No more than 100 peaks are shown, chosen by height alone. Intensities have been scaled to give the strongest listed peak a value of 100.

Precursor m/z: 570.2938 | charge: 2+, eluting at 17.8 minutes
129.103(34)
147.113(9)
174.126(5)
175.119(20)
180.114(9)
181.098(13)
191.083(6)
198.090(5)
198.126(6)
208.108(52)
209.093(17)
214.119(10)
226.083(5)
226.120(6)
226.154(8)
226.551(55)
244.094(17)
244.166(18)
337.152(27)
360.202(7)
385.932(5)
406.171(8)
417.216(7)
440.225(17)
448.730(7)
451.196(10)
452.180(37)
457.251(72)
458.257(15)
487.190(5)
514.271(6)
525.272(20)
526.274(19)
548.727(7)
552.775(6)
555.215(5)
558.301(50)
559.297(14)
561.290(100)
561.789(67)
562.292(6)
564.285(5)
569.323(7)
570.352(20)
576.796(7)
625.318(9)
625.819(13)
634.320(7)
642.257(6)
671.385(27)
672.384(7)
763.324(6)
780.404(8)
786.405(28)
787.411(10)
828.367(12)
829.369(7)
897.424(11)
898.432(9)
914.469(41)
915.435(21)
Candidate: QPQDLTPGQR (prob. 99%)
Mods: none | Elemental formula: C47H78N16O17 | Mass error: -0.0 ppm | Intensity explained: 61% | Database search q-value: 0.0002 | Source protein: Argonaute-like protein (FOMPIDRAFT_1023402, S8ECS4) | Residues: 281-290 | Observed mass: 1138.573 Da
Fragment annotation:
175.12	y1+
360.20	y3+
457.25	y4+
558.30	y5+
671.39	y6+
786.41	y7+
914.47	y8+
226.12	b2+
780.40	b7+
440.23	y4-NH3+
448.73	y8-H2O++
208.11	b2-H2O+
209.09	b2-NH3+
337.15	b3-NH3+
451.20	b4-H2O+
452.18	b4-NH3+
564.29	b5-H2O+
198.13	a2+
561.29	p-H2O++
244.09	int. QD
458.26	y4+ 13C
561.79	p-H2O++ 13C
562.29	p-H2O++ 13C2
672.38	y6+ 13C
787.41	y7+ 13C

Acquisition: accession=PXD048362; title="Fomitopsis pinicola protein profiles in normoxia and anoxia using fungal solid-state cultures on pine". Organism of origin: Fomitopsis pinicola. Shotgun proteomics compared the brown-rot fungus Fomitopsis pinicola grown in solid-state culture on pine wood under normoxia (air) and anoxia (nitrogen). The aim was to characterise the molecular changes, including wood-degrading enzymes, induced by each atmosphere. The sample was digested using trypsin. For these measurements the instrument was Orbitrap Exploris 480.